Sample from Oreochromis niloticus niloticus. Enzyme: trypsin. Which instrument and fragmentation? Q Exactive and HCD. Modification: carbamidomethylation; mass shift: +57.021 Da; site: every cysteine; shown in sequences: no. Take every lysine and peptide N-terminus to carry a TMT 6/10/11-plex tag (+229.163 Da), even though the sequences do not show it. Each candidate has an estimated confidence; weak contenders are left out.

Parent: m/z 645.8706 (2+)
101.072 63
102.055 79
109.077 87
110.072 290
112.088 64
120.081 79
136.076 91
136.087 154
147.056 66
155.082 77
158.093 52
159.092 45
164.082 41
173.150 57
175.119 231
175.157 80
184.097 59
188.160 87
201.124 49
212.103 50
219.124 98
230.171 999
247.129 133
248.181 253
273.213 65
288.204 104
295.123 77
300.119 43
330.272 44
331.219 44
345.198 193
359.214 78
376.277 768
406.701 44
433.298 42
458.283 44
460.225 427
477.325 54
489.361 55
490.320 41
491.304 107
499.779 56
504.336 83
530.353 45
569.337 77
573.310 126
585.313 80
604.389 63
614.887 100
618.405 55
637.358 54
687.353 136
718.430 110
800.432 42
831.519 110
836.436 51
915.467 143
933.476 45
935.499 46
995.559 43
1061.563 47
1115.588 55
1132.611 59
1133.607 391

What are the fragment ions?
| m/z | ion |
|---|---|
| 230.171 | whole tag |
| 345.198 | b1 |
| 376.277 | y1 |
| 460.225 | b2 |
| 491.304 | y2 |
| 573.310 | b3 |
| 604.389 | y3 |
| 637.358 | precursor-NH3²⁺ |
| 687.353 | b4 |
| 718.430 | y4 |
| 800.432 | b5 |
| 831.519 | y5 |
| 915.467 | b6 |

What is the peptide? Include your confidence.
- DDINIDK | 0.99

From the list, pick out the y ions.
y1, y2, y3, y4 and y5.